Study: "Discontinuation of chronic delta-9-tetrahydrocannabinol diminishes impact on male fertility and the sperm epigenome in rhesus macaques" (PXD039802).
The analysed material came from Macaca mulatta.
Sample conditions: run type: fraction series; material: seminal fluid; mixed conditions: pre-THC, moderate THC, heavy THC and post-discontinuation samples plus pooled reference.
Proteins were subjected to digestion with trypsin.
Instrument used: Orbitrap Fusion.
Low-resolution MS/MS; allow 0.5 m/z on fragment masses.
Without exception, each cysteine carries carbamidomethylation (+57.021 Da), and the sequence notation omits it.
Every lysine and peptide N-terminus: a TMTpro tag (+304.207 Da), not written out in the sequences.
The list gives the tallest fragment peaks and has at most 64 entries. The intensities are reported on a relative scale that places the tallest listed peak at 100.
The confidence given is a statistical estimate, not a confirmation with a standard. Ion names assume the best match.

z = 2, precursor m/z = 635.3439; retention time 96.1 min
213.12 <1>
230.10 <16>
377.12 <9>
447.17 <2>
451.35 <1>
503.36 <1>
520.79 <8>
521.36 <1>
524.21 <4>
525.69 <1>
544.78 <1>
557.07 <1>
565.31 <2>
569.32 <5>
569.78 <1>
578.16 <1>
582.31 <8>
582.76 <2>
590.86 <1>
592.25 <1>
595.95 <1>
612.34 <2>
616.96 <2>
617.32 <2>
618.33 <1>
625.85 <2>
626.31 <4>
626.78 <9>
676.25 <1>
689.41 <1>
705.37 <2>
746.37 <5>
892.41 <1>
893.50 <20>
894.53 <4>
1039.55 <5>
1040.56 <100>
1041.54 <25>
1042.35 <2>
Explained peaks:
1040.56: b7
1041.54: b7 isotope
893.50: b6
230.10: y2
377.12: y3
746.37: b5
894.53: b6 isotope
524.21: y4
626.31: precursor-H2O^2+
ID: VVDGAFFPN - almost certain
Mods: only the fixed ones | Elemental formula: C54[13C]7H89N11[15N]2O16 | Calculated monoisotopic mass: 1268.6726 Da | Precursor error: +0.5 ppm | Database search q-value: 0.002 | Precursor neutral mass: 1268.673 Da | Peptide ends: one end was not made by the enzyme | Stretches of unproven order: V1-A5, P8-N9